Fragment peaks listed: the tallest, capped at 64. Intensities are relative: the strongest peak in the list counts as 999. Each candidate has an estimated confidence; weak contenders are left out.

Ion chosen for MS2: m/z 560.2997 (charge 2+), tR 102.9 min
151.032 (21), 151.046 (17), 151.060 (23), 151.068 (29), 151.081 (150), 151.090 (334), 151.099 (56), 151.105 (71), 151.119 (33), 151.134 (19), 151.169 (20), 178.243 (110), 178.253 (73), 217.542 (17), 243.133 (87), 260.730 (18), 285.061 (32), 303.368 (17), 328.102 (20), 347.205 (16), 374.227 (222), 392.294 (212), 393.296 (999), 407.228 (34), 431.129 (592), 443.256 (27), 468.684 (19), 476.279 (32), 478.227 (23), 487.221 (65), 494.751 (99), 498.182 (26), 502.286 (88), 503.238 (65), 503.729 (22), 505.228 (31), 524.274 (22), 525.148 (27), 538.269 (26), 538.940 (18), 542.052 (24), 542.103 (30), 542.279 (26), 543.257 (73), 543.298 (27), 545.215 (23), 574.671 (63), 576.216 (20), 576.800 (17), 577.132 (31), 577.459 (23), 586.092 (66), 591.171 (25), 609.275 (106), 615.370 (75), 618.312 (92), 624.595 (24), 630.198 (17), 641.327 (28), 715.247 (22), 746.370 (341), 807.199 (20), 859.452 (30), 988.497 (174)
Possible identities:
1. EEFVLQLEL | 0.99
PTMs: none
Formula: C52H82N10O17
Calculated mass: 1118.5859 Da
Precursor error: -1.0 ppm
From protein: General transcription factor 3C polypeptide 1 (GTF3C1, Q12789)
Residues: 1723-1731
Protein's organism: Homo sapiens
Residues the ladder does not order: E1-V4
Identified fragments: [(746.370, "b6"), (374.227, "y3"), (988.497, "b8"), (618.312, "b5"), (502.286, "y4"), (243.133, "y2-H2O"), (615.370, "y5"), (487.221, "b4-H2O"), (505.228, "b4"), (859.452, "b7")]

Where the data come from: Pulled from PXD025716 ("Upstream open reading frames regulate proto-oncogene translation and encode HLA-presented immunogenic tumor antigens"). The sample originates from Homo sapiens. Sample details: material: CD34-enriched hematopoietic progenitor cells from mobilized blood; clinical group: benign (no hematological malignancy); extract: HLA class I peptides (W6/32 immunoaffinity); method: nano-LC-MS/MS, Orbitrap Fusion Lumos, CID, positive. Proteolytic digestion was not part of the sample preparation. Precursor fragmentation: CID.